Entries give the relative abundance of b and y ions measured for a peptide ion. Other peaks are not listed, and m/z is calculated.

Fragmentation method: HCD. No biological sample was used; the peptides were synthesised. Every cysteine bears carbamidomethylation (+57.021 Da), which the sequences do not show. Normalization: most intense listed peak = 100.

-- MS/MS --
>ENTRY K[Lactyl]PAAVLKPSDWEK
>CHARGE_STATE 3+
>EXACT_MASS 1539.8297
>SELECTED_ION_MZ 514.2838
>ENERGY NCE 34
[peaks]
{761.35, 100} y6
{539.32, 28} b5
{381.18, 28} y6++
{670.86, 27} y12++
{440.25, 24} b4
{147.11, 20} y1
{889.44, 20} y7
{664.29, 18} y5
{1002.53, 17} y8
{462.23, 17} y3
{369.21, 16} b3
{652.40, 11} b6
{540.31, 8} b10++
{298.18, 8} b2
{577.26, 7} y4
{622.34, 7} y11++
{586.82, 7} y10++
{276.16, 6} y2
{1172.63, 5} y10
{1101.59, 2} y9
{1243.67, 2} y11
{445.22, 2} y7++

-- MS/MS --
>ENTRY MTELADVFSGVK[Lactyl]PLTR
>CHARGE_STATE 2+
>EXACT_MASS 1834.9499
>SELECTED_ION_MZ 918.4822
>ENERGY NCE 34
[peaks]
{1076.61, 100} y9
{929.54, 68} y8
{486.30, 51} y4
{1290.71, 49} y11
{1361.74, 45} y12
{1175.68, 36} y10
{842.51, 33} y7
{362.14, 31} b3
{175.12, 30} y1
{686.42, 26} y5
{233.10, 13} b2
{661.29, 11} b6
{475.22, 11} b4
{1474.83, 8} y13
{785.49, 6} y6
{276.17, 6} y2

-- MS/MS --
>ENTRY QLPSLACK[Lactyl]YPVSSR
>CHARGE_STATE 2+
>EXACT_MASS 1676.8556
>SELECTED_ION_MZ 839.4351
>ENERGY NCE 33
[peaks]
{545.30, 100} y5
{708.37, 59} y6
{908.48, 45} y7
{242.15, 42} b2
{175.12, 29} y1
{349.18, 25} y3
{262.15, 15} y2
{339.20, 8} b3
{448.25, 5} y4
{1068.51, 5} y8
{426.23, 5} b4

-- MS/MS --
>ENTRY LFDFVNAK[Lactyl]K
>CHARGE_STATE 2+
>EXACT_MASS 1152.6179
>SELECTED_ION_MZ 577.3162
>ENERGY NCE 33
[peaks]
{893.47, 100} y7
{532.31, 43} y4
{347.23, 38} y2
{778.45, 34} y6
{1040.54, 33} y8
{631.38, 32} y5
{376.19, 29} b3
{418.27, 23} y3
{261.16, 22} b2
{147.11, 9} y1
{807.40, 2} b7
{523.26, 1} b4

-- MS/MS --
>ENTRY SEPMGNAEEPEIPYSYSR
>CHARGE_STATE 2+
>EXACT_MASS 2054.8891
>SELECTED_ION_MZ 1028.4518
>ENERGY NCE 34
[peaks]
{1111.54, 100} y9
{772.36, 79} y6
{1240.58, 25} y10
{1369.63, 23} y11
{885.45, 19} y7
{1440.66, 14} y12
{1611.73, 13} y14
{175.12, 9} y1
{512.25, 7} y4
{314.13, 7} b3
{217.08, 6} b2
{1554.71, 6} y13
{1014.49, 5} y8
{425.21, 5} y3
{262.15, 4} y2
{920.41, 3} y16++
{1742.77, 2} y15
{502.20, 2} b5
{945.36, 2} b9
{687.28, 2} b7
{1839.82, 2} y16
{816.32, 1} b8
{675.31, 1} y5
{616.24, 1} b6

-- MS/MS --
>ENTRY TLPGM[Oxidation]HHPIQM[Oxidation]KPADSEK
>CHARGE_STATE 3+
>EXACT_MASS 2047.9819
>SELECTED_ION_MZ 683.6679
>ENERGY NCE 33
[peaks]
{917.93, 100} y16++
{646.30, 69} y6
{215.14, 39} b2
{363.19, 33} y3
{1259.63, 33} y11
{630.32, 32} y11++
{147.11, 16} y1
{869.41, 15} y15++
{774.40, 11} y7
{767.38, 10} y13++
{1049.49, 10} y9
{698.85, 8} y12++
{1396.69, 7} y12
{549.25, 6} y5
{516.25, 6} b5
{478.21, 5} y4
{921.43, 5} y8
{275.13, 5} y5++
{790.37, 4} b7
{840.90, 4} y14++
{276.16, 4} y2
{1000.50, 3} b9
{323.66, 2} y6++

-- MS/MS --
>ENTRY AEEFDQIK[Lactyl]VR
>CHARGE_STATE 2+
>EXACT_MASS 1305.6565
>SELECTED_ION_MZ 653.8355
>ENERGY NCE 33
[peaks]
{830.47, 100} y6
{201.09, 94} b2
{977.54, 88} y7
{474.30, 72} y3
{1106.58, 67} y8
{715.45, 66} y5
{175.12, 64} y1
{587.39, 43} y4
{330.13, 34} b3
{274.19, 24} y2
{592.22, 4} b5
{477.20, 4} b4

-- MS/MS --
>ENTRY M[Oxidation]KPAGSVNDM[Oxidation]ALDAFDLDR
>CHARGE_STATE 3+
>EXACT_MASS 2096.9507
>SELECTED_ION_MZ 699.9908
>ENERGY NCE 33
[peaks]
{851.39, 100} y7
{964.47, 47} y8
{736.36, 47} y6
{1035.51, 34} y9
{458.71, 32} b9++
{665.33, 29} y5
{175.12, 28} y1
{403.23, 21} y3
{276.14, 18} b2
{518.26, 17} y4
{518.26, 17} y9++
{916.42, 14} b9
{532.23, 10} b10++
{687.35, 9} b7
{588.28, 8} b6
{1134.49, 8} b11
{801.39, 6} b8
{567.75, 5} b11++
{290.15, 4} y2
{444.23, 3} b4
{681.81, 3} b13++
{1182.55, 3} y10
{1297.57, 2} y11
{1411.62, 2} y12
{911.92, 2} y17++